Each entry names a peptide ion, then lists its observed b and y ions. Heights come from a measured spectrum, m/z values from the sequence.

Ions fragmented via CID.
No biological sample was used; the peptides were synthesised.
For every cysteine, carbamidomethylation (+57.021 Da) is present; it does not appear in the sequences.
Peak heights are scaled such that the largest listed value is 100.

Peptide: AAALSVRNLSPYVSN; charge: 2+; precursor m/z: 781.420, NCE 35
{983.563, 100} (b10+)
{579.277, 78} (y5+)
{896.531, 42} (b9+)
{666.309, 34} (y6+)
{671.878, 27} (b13++)
{715.394, 19} (b14++)
{1342.748, 17} (b13+)
{622.343, 11} (b12++)
{1049.537, 10} (y9+)
{1243.679, 7} (b12+)
{669.404, 6} (b7+)
{674.865, 5} (y12++)
{893.436, 4} (y8+)
{710.383, 3} (y13++)
{319.161, 2} (y3+)
{482.225, 2} (y4+)
{540.812, 2} (b11++)
{618.323, 2} (y11++)
{745.902, 2} (y14++)
{1148.606, 2} (y10+)
{1235.638, 2} (y11+)
{513.303, 1} (b6+)
{1080.616, 1} (b11+)

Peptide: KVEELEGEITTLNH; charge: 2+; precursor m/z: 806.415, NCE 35
{884.447, 100} (y8+)
{1027.531, 59} (b9+)
{1013.490, 58} (y9+)
{728.383, 52} (b6+)
{1456.753, 50} (b13+)
{585.299, 48} (y5+)
{1342.710, 46} (b12+)
{914.447, 41} (b8+)
{698.383, 40} (y6+)
{1126.574, 38} (y10+)
{1384.659, 34} (y12+)
{1128.578, 31} (b10+)
{599.340, 27} (b5+)
{484.251, 25} (y4+)
{1255.616, 22} (y11+)
{1229.626, 20} (b11+)
{270.120, 19} (y2+)
{1483.728, 15} (y13+)
{383.204, 12} (y3+)
{785.404, 12} (b7+)
{827.426, 11} (y7+)
{486.256, 10} (b4+)
{357.213, 7} (b3+)
{742.367, 5} (y13++)
{692.833, 4} (y12++)
{564.793, 3} (b10++)
{563.791, 2} (y10++)
{615.317, 2} (b11++)
{228.171, 1} (b2+)
{507.249, 1} (y9++)
{628.312, 1} (y11++)

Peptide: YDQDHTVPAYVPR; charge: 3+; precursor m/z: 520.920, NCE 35
{351.700, 100} (y6++)
{859.358, 32} (b7+)
{702.393, 25} (y6+)
{430.183, 13} (b7++)
{534.303, 13} (y4+)
{605.341, 7} (y5+)
{371.240, 4} (y3+)
{407.156, 3} (b3+)
{478.709, 3} (b8++)
{595.759, 3} (b10++)
{272.172, 2} (y2+)
{641.831, 2} (y11++)
{699.344, 2} (y12++)
{279.098, 1} (b2+)
{401.235, 1} (y7++)
{645.293, 1} (b11++)

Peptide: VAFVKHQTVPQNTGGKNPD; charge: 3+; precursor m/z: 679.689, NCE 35
{514.244, 100} (y10++)
{1010.578, 91} (b9+)
{505.793, 67} (b9++)
{1027.480, 46} (y10+)
{903.984, 32} (b17++)
{802.369, 21} (y8+)
{846.963, 18} (b16++)
{231.098, 17} (y2+)
{587.278, 16} (y6+)
{618.348, 16} (b11++)
{725.894, 12} (b13++)
{810.462, 9} (b7+)
{933.977, 9} (y17++)
{563.778, 8} (y11++)
{860.442, 8} (y16++)
{318.181, 7} (b3+)
{456.259, 6} (b8++)
{688.326, 5} (y7+)
{746.861, 5} (y14++)
{911.510, 5} (b8+)
{345.140, 4} (y3+)
{273.176, 3} (b5++)
{465.717, 3} (y9++)
{545.345, 3} (b5+)
{554.319, 3} (b10++)
{969.495, 3} (y18++)
{1126.549, 3} (y11+)
{417.250, 2} (b4+)
{530.257, 2} (y5+)
{782.915, 2} (b15++)
{265.632, 1} (y5++)
{473.235, 1} (y4+)
{614.302, 1} (y12++)
{754.404, 1} (b14++)
{952.510, 1} (b18++)
{1227.596, 1} (y12+)

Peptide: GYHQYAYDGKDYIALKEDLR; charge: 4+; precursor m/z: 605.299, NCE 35
{710.893, 100} (y12++)
{288.203, 74} (y2+)
{474.265, 33} (y12+++)
{532.273, 14} (y4+)
{823.368, 14} (b14++)
{566.961, 13} (y14+++)
{586.942, 12} (b15+++)
{998.400, 12} (b8+)
{733.367, 10} (y18+++)
{682.383, 9} (y11++)
{644.995, 8} (y16+++)
{660.367, 8} (y5+)
{768.407, 8} (y13++)
{618.335, 7} (y10++)
{720.310, 7} (b6+)
{879.910, 7} (b15++)
{486.210, 6} (b4+)
{590.640, 6} (y15+++)
{687.681, 6} (y17+++)
{358.151, 5} (b3+)
{512.607, 5} (y13+++)
{649.273, 5} (b5+)
{773.452, 5} (y6+)
{787.849, 5} (b13++)
{849.938, 5} (y14++)
{403.230, 3} (y3+)
{560.822, 3} (y9++)
{731.307, 3} (b12++)
{844.489, 3} (y7+)
{883.373, 3} (b7+)
{175.119, 2} (y1+)
{330.687, 2} (y5++)
{387.229, 2} (y6++)
{528.214, 2} (b9++)
{549.248, 2} (b14+++)
{966.989, 2} (y16++)
{1055.422, 2} (b9+)
{258.489, 1} (y6+++)
{266.640, 1} (y4++)
{422.748, 1} (y7++)
{455.258, 1} (y11+++)
{525.569, 1} (b13+++)
{885.457, 1} (y15++)
{957.573, 1} (y8+)
{1065.992, 1} (b18++)

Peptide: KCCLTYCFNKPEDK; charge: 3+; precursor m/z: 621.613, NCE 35
{867.868, 100} (y13++)
{801.349, 40} (b12++)
{858.863, 36} (b13++)
{787.853, 24} (y12++)
{488.235, 20} (y4+)
{262.140, 16} (y2+)
{877.441, 12} (y7+)
{826.359, 11} (b6+)
{651.295, 10} (y10++)
{600.771, 9} (y9++)
{663.295, 9} (b5+)
{730.373, 9} (y6+)
{519.240, 6} (y8++)
{707.837, 6} (y11++)
{986.389, 6} (b7+)
{616.330, 5} (y5+)
{1037.472, 5} (y8+)
{562.248, 4} (b4+)
{1247.501, 4} (b9+)
{439.224, 3} (y7++)
{1133.458, 3} (b8+)
{244.621, 2} (y4++)
{391.182, 2} (y3+)
{736.828, 2} (b11++)
{1200.535, 2} (y9+)
{1301.583, 2} (y10+)
{289.133, 1} (b2+)
{332.151, 1} (b5++)
{449.164, 1} (b3+)
{493.698, 1} (b7++)
{688.301, 1} (b10++)
{1375.596, 1} (b10+)

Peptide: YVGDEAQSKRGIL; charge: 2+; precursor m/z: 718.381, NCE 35
{587.315, 100} (y11++)
{872.531, 45} (y8+)
{1173.622, 44} (y11+)
{1001.574, 37} (y9+)
{673.436, 36} (y6+)
{636.849, 31} (y12++)
{501.291, 30} (y9++)
{652.833, 28} (b12++)
{801.494, 24} (y7+)
{458.309, 18} (y4+)
{586.404, 15} (y5+)
{558.804, 13} (y10++)
{567.781, 13} (b10++)
{435.187, 12} (b4+)
{263.139, 10} (b2+)
{436.769, 9} (y8++)
{635.267, 7} (b6+)
{564.230, 6} (b5+)
{596.291, 6} (b11++)
{1116.601, 5} (y10+)
{763.326, 4} (b7+)
{320.160, 3} (b3+)
{978.453, 3} (b9+)
{302.207, 2} (y3+)
{401.251, 2} (y7++)
{850.358, 2} (b8+)
{1134.554, 2} (b10+)
{245.186, 1} (y2+)

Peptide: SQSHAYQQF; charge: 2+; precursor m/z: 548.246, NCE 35
{465.707, 100} (b8++)
{802.348, 52} (b7+)
{674.289, 23} (b6+)
{294.145, 21} (y2+)
{930.406, 16} (b8+)
{880.395, 11} (y7+)
{401.678, 10} (b7++)
{422.203, 8} (y3+)
{440.189, 8} (b4+)
{511.226, 7} (b5+)
{166.086, 5} (y1+)
{216.098, 4} (b2+)
{440.701, 4} (y7++)
{656.304, 4} (y5+)
{585.267, 3} (y4+)
{504.730, 2} (y8++)

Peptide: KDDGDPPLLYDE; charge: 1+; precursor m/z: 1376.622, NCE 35
{846.424, 100} (y7+)
{1229.568, 15} (b11+)
{951.478, 9} (b9+)
{1114.542, 9} (b10+)
{838.394, 4} (b8+)
{1018.473, 4} (y9+)
{749.372, 2} (y6+)
{531.205, 1} (b5+)

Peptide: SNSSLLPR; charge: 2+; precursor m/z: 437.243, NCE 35
{385.256, 100} (y3+)
{272.172, 90} (y2+)
{672.404, 88} (y6+)
{585.372, 71} (y5+)
{202.082, 63} (b2+)
{498.340, 56} (y4+)
{602.314, 29} (b6+)
{489.230, 27} (b5+)
{289.114, 24} (b3+)
{175.119, 22} (y1+)
{376.146, 12} (b4+)
{393.727, 7} (y7++)
{336.706, 5} (y6++)
{699.367, 5} (b7+)

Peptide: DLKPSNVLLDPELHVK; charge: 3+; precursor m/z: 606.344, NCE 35
{722.420, 100} (y6+)
{837.446, 84} (y7+)
{361.713, 74} (y6++)
{754.409, 72} (b7+)
{730.909, 63} (y13++)
{950.531, 56} (y8+)
{867.493, 48} (b8+)
{434.250, 30} (b8++)
{794.956, 24} (y14++)
{655.341, 23} (b6+)
{475.769, 20} (y8++)
{1095.604, 20} (b10+)
{419.227, 19} (y7++)
{835.959, 17} (b15++)
{377.708, 16} (b7++)
{532.311, 14} (y9++)
{786.425, 14} (b14++)
{490.792, 12} (b9++)
{357.213, 9} (b3+)
{548.306, 9} (b10++)
{625.367, 7} (y5+)
{980.578, 7} (b9+)
{1063.615, 7} (y9+)
{229.118, 6} (b2+)
{496.324, 6} (y4+)
{383.240, 4} (y3+)
{246.181, 3} (y2+)
{596.832, 2} (b11++)
{638.867, 2} (y11++)
{682.383, 2} (y12++)
{851.499, 2} (y15++)
{541.298, 1} (b5+)

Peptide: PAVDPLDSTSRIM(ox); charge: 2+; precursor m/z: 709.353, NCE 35
{1035.514, 100} (y9+)
{383.193, 50} (b4+)
{1150.541, 26} (y10+)
{626.830, 20} (b12++)
{575.774, 18} (y10++)
{518.261, 13} (y9++)
{593.329, 13} (b6+)
{825.377, 11} (y7+)
{1249.609, 11} (y11+)
{570.288, 10} (b11++)
{522.270, 9} (y4+)
{623.318, 9} (y5+)
{660.827, 8} (y12++)
{268.166, 6} (b3+)
{625.308, 6} (y11++)
{435.238, 5} (y3+)
{938.461, 5} (y8+)
{795.388, 4} (b8+)
{1252.653, 4} (b12+)
{480.245, 3} (b5+)
{896.436, 3} (b9+)
{983.468, 3} (b10+)
{1139.569, 3} (b11+)
{413.192, 2} (y7++)
{279.137, 1} (y2+)
{1320.646, 1} (y12+)